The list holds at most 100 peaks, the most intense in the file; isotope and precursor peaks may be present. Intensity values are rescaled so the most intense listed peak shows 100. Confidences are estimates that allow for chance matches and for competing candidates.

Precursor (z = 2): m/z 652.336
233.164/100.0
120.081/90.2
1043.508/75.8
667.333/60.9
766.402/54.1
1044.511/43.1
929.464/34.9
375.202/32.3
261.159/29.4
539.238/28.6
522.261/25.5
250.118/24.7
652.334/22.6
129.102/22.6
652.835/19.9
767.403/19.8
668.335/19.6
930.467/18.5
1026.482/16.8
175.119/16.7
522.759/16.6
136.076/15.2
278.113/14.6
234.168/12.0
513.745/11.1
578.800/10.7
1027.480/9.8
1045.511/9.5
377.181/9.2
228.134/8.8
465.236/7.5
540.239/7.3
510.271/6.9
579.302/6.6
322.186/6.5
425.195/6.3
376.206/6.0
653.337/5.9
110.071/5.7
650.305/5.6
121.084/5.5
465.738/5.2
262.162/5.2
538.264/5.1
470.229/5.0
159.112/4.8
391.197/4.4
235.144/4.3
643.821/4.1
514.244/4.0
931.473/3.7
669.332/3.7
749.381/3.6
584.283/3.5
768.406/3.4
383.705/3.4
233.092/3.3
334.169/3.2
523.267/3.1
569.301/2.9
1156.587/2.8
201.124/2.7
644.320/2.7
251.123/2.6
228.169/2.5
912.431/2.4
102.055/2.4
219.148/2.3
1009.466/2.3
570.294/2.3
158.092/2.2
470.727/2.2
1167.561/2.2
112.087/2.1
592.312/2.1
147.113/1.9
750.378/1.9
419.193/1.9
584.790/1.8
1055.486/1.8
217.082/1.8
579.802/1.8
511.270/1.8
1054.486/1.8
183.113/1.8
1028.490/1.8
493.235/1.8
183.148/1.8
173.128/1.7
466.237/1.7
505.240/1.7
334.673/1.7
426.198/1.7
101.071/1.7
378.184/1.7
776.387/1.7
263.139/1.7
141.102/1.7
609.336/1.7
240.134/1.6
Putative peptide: FINYVKNCFR (high, 99%)
Molecular formula: C61H90N16O14S | Theoretical neutral mass: 1302.6543 Da | Matched intensity: 91% | Bonds covered: 9 of 9 | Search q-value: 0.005 | Stretches of unproven order: none
Explained peaks: imm R-NH3 = 112.09, imm F = 120.08, imm F iso1 = 121.08, imm Y = 136.08, y1-NH3 = 158.09, y1 = 175.12, int IN = 228.13, int VK = 228.17, a2 = 233.16, a2 iso1 = 234.17, int YV-CO = 235.14, int NY-CO = 250.12, int NY-CO iso1 = 251.12, b2 = 261.16, b2 iso1 = 262.16, int YV = 263.14, int NY = 278.11, y2 = 322.19, y5++ = 334.17, y5++ iso1 = 334.67, b3 = 375.20, b3 iso1 = 376.21, int NYV = 377.18, int NYV iso1 = 378.18, y6++ = 383.71, int INY = 391.20, y3 = 425.20, y3 iso1 = 426.20, y7++ = 465.24, y7++ iso1 = 465.74, y7++ iso2 = 466.24, a4 = 510.27, a4 iso1 = 511.27, y8-NH3++ = 513.75, y8-NH3++ iso1 = 514.24, y8++ = 522.26, y8++ iso1 = 522.76, b4 = 538.26, y4 = 539.24, y4 iso1 = 540.24, y9++ = 578.80, y9++ iso1 = 579.30, y9++ iso2 = 579.80, prec-NH3++ = 643.82, prec-NH3++ iso1 = 644.32, y5-NH3 = 650.31, prec++ = 652.33, prec++ iso1 = 652.84, prec++ iso2 = 653.34, y5 = 667.33, y5 iso1 = 668.34, y6-NH3 = 749.38, y6-NH3 iso1 = 750.38, y6 = 766.40, y6 iso1 = 767.40, y6 iso2 = 768.41, y7-NH3 = 912.43, y7 = 929.46, y7 iso1 = 930.47, y7 iso2 = 931.47, y8-NH3 = 1026.48, y8-NH3 iso1 = 1027.48, y8-NH3 iso2 = 1028.49, y8 = 1043.51, y8 iso1 = 1044.51, y8 iso2 = 1045.51, y9 = 1156.59

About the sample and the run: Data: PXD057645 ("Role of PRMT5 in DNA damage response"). Source species: Homo sapiens. The protease used was trypsin. Spectra were recorded on Orbitrap Exploris 240 using HCD fragmentation.